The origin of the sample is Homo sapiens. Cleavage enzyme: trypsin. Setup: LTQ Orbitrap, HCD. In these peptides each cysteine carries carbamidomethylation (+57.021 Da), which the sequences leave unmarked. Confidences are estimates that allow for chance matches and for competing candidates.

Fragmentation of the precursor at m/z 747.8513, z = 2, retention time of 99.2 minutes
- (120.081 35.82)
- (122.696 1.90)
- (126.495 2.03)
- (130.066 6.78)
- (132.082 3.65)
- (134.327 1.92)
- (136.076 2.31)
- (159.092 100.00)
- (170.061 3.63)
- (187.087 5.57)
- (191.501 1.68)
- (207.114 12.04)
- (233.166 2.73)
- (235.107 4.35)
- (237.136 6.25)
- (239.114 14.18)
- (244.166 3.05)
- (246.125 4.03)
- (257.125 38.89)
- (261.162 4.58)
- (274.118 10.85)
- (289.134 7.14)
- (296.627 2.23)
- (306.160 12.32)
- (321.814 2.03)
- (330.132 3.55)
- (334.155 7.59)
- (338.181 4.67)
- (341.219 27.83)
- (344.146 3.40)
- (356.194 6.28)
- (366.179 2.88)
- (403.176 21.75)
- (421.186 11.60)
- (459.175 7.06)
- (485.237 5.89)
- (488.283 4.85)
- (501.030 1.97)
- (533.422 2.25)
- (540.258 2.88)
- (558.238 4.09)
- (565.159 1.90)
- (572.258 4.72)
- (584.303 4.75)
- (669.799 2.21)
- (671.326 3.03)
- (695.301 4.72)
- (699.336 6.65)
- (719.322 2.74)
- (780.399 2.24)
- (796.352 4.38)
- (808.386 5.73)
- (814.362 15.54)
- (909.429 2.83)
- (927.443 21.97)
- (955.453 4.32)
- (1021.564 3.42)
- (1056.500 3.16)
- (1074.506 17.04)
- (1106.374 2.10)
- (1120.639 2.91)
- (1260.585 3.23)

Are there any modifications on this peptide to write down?
Nope.

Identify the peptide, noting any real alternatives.
FSWFIDDVEVHT - very strong

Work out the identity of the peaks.
Imm-W 159.092
y2+ 257.125
Imm-F 120.081
y8+ 927.443
b3-H2O+ 403.176
y9+ 1074.506
y7+ 814.362
y2-H2O+ 239.114
internal-WF-CO 306.160
a2+ 207.114
b3+ 421.186
internal-SW 274.118
internal-WF 334.155
internal-DDVE 459.175
y6+ 699.336
y3+ 356.194
internal-VH 237.136
y4+ 485.237
y5+ 584.303
y3-H2O+ 338.181
internal-FI 261.162
b6+ 796.352
b2+ 235.107
internal-SW-CO 246.125
internal-DDV 330.132
internal-IDD 344.146
y10+ 1260.585
y9-H2O+ 1056.500
internal-EVH 366.179
y8-H2O+ 909.429
internal-FI-CO 233.166